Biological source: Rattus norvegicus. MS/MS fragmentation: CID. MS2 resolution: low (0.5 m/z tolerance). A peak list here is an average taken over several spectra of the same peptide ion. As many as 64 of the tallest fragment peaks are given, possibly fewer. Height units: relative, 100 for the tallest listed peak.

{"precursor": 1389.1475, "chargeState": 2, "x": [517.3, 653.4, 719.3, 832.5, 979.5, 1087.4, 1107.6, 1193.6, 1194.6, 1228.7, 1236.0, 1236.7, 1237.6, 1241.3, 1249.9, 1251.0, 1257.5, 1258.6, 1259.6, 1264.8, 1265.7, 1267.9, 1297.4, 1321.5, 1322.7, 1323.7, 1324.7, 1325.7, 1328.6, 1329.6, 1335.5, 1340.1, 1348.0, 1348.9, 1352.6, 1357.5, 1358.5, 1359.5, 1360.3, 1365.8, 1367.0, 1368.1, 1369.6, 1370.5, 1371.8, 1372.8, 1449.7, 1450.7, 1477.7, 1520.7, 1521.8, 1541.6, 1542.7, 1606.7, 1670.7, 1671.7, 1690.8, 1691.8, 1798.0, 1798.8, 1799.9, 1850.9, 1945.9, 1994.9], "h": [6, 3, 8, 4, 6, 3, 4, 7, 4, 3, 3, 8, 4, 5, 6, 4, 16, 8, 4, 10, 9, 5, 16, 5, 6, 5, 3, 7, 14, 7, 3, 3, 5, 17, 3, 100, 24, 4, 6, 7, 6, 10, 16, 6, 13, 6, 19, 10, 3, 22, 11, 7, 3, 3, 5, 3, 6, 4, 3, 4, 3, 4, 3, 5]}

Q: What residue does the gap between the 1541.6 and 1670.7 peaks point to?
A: A residue mass of 129.0, that of glutamate (E), matches the observed gap of 129.1.

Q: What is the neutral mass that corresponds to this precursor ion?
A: 2776.280 Da, obtained as 2 × (m/z − 1.00728).

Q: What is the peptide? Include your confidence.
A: AIHM[Oxidation]ALNC[Carbamidomethyl]C[Carbamidomethyl]GIAGGVEQFISDIC[Carbamidomethyl]PK
Match probability: 0.99

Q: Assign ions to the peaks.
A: 517.3 y4 | 653.4 b6 | 719.3 y6 | 832.5 y7 | 979.5 y8 | 1087.4 b9 | 1107.6 y9 | 1228.7 y22^2+ | 1236.7 y10 | 1237.6 y10 iso1 | 1257.5 b11 | 1258.6 b11 iso1 | 1297.4 y23^2+ | 1328.6 b12 | 1329.6 b12 iso1 | 1335.5 y11 | 1357.5 a13 | 1449.7 y13 | 1450.7 y13 iso1 | 1520.7 y14 | 1521.8 y14 iso1 | 1541.6 b15 | 1542.7 b15 iso1 | 1670.7 b16 | 1671.7 b16 iso1 | 1690.8 y16 | 1691.8 y16 iso1 | 1798.8 b17 | 1799.9 b17 iso1 | 1850.9 y17 | 1945.9 b18

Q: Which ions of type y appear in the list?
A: y4, y6, y7, y8, y9, y10, y11, y13, y14, y16, y17, y22 and y23.